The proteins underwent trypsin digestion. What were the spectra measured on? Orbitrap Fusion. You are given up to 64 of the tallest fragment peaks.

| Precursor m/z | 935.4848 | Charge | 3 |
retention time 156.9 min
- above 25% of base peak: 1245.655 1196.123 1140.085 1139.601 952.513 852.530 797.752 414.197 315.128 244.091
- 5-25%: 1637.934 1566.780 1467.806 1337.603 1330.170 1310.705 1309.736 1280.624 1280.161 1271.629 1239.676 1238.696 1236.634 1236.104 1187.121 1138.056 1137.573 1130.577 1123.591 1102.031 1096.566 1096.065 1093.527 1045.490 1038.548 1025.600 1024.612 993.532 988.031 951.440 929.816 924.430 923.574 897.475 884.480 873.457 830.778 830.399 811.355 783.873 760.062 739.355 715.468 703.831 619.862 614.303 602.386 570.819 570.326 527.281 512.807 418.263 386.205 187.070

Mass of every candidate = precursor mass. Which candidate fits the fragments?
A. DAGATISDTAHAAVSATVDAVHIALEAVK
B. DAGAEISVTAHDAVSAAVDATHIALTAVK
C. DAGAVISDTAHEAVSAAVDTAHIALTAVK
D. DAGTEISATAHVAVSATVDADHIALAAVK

Candidate C. Matches (b and y ions) = 5 for A, 21 for B, 32 for C and 4 for D.

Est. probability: 99%
Interpreted peaks: b2 at 187.070, b3 at 244.091, b4 at 315.128, a5 at 386.205, b5 at 414.197, y4 at 418.263, y10²⁺ at 512.807, b6 at 527.281, y11²⁺ at 570.326, y6 at 602.386, b7 at 614.303, y12²⁺ at 619.862, b15-H2O²⁺ at 703.831, y7 at 715.468, b16-H2O²⁺ at 739.355, b17²⁺ at 783.873, b9 at 830.399, y8 at 852.530, y27³⁺ at 873.457, y9 at 923.574, p-NH3³⁺ at 929.816, y19²⁺ at 952.513, y20²⁺ at 988.031, y10 at 1024.612, y21²⁺ at 1038.548, b22²⁺ at 1045.490, y22²⁺ at 1096.065, y22²⁺ iso1 at 1096.566, b23²⁺ at 1102.031, y23-H2O²⁺ at 1130.577, b24²⁺ at 1137.573, y23²⁺ at 1139.601, y24-H2O²⁺ at 1187.121, y24²⁺ at 1196.123, y25-H2O²⁺ at 1236.634, y12 at 1238.696, y25²⁺ at 1245.655, b27²⁺ at 1280.161, y13 at 1309.736, y15 at 1467.806, y17 at 1637.934